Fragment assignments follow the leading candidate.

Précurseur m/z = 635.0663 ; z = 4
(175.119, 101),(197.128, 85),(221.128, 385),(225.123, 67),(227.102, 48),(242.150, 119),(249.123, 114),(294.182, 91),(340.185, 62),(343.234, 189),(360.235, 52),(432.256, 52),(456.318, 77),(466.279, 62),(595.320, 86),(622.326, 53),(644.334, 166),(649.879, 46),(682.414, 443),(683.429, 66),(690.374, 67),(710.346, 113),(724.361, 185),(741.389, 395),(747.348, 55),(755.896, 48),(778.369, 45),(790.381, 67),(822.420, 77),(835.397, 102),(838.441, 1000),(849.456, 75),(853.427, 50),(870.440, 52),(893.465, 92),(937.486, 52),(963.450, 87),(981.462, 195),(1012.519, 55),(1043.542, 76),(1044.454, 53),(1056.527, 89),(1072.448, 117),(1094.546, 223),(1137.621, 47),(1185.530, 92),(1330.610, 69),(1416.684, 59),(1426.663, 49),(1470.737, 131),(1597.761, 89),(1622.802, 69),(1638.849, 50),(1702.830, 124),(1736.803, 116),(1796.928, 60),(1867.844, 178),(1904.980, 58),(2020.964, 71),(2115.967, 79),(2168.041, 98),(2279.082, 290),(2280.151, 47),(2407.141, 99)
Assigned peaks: 175.119 y1, 466.279 y3, 595.320 y4, 724.361 y5, 981.462 y7, 1094.546 y8, 1622.802 y12, 2020.964 y15, 2168.041 y16, 242.150 b2, 1330.610 b10, 835.397 y6-NH3, 963.450 y7-H2O, 2279.082 y17-NH3, 2407.141 y18-NH3, 225.123 b2-NH3, 1426.663 b11-NH3
Putative peptide: LQQFFNHHMFILEQEEYKR, 99%
PTMs: none
Molecular formula: C117H169N31O31S
Calculated monoisotopic mass: 2536.2321 Da
Precursor error: +1.6 ppm
Intensity explained: 26%
Cleavages seen: 11 of 18

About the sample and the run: Sample from Nematostella vectensis. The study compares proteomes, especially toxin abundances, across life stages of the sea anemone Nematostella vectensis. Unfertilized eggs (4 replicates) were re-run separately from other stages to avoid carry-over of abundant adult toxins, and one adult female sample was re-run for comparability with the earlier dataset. Proteins were cut into peptides with trypsin. Instrument = Q Exactive. Note that fragments of known charge are reported as if singly charged.